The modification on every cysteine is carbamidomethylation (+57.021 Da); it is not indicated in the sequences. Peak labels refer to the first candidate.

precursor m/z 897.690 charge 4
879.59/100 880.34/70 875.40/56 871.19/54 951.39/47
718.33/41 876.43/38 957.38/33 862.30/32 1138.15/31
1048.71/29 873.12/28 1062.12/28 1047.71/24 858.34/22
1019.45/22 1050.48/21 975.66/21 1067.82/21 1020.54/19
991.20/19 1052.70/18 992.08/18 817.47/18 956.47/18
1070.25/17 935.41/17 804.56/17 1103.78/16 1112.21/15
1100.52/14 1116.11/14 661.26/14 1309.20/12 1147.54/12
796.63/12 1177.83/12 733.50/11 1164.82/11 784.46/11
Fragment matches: nothing assigned
Assignment: unidentified

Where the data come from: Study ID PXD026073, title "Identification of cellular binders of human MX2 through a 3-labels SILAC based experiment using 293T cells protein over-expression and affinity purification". The specimen is from Homo sapiens. The sample: strain: 293T; material: cell lysate; extract: streptavidin affinity purification. Protease used: trypsin. Measurements were performed with LTQ Orbitrap Velos as the instrument. Fragment tolerance: 0.5 m/z.